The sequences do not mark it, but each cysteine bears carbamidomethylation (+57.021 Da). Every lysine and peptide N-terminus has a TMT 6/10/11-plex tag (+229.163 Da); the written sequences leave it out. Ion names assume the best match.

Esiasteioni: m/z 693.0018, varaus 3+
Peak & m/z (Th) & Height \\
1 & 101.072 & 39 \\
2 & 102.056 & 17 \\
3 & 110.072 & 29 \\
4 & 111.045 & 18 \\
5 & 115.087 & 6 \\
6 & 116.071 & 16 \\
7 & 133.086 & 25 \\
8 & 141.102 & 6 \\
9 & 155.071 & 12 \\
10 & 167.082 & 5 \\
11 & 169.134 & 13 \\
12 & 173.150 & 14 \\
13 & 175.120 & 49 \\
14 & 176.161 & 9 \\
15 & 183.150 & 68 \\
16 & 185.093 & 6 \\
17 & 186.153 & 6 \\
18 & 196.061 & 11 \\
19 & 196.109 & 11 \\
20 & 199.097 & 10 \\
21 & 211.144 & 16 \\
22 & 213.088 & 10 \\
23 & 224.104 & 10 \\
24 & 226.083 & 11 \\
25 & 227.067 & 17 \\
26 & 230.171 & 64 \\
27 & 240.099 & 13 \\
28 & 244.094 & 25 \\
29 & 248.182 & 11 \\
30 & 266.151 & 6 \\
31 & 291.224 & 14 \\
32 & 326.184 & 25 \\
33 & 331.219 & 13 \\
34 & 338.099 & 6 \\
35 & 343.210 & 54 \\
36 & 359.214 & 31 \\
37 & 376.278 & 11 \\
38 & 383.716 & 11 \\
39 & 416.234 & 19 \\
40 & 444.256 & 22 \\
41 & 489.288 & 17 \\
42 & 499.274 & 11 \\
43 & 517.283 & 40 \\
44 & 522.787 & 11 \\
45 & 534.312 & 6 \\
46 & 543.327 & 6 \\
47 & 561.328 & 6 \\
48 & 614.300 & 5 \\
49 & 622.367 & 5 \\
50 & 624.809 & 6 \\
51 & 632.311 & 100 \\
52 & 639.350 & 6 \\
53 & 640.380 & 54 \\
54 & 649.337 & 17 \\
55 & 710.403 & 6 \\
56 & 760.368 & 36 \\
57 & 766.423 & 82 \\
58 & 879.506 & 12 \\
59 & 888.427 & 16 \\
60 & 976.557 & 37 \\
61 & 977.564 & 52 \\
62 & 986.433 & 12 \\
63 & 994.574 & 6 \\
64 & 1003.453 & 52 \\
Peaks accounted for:
175.12 → y1
343.21 → y3
444.26 → y4
543.33 → y5
640.38 → y6
359.21 → b1
416.23 → b2
517.28 → b3
632.31 → b4
760.37 → b5
888.43 → b6
1003.45 → b7
326.18 → y3-NH3
622.37 → y6-H2O
766.42 → y8-H3PO4
383.72 → y8-H3PO4++
879.51 → y9-H3PO4
976.56 → y10-H3PO4
499.27 → b3-H2O
614.30 → b4-H2O
986.43 → b7-NH3
331.22 → a1
489.29 → a3
183.15 → internal PI-CO
185.09 → internal DP-CO
211.14 → internal PI
213.09 → internal DP
244.09 → internal DQ
101.07 → imm. Q
102.06 → imm. E
230.17 → tag ion
Best candidate: EGTDQQDPIGS[Phospho]PVTPAR - 0.99
Mods: phosphorylation on S11 | Explained intensity: 70% | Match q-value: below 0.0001 | From protein: Leucine-rich repeat-containing protein 75A (Lrrc75a, Q7TSF4) | Residues: 312-328 | Taxon: Mus musculus | Measured neutral mass: 2075.984 Da | Order taken from the database: P8-S11, P15-A16

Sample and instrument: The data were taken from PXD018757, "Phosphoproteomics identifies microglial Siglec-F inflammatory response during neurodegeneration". Sample: Mus musculus. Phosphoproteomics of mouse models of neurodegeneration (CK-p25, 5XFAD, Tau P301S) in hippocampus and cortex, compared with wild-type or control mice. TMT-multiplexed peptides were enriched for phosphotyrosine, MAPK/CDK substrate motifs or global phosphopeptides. Conditions of this sample: method: TMT labelled, phosphopeptide enrichment, LC-MS/MS. Digestion was done with trypsin. Which fragmentation method? HCD.